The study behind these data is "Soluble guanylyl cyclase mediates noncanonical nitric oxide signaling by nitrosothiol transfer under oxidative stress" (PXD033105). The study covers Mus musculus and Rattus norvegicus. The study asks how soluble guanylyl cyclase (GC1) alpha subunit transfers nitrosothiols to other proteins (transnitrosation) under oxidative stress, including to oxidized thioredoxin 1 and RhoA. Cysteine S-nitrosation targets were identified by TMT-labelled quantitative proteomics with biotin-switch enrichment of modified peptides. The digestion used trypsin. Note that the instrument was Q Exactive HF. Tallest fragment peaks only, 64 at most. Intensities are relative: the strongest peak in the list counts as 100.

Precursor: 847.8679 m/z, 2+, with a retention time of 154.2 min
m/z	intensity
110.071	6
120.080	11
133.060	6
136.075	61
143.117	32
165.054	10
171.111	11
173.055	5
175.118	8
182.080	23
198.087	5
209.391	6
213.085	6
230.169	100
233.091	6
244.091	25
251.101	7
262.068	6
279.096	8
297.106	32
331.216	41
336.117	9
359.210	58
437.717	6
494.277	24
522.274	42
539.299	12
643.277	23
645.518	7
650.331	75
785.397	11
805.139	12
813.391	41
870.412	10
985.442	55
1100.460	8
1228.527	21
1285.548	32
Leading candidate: (tmt)-EYQYGDDQGIDY (prob. 99%)
Molecular formula: C72[13C]4H104N15[15N]O28; Matched intensity: 84%; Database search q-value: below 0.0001; Measured neutral mass: 1693.721 Da
Identified fragments: imm(Y) at 136.075, internal GI-CO at 143.117, internal GI at 171.111, internal GD at 173.055, y1 at 182.080, tag ion at 230.169, internal DQ at 244.091, y2-H2O at 279.096, y2 at 297.106, a1 at 331.216, internal YGD at 336.117, b1 at 359.210, a2 at 494.277, b2 at 522.274, b3 at 650.331, a4 at 785.397, b4 at 813.391, b5 at 870.412, b6 at 985.442, b7 at 1100.460, b8 at 1228.527, b9 at 1285.548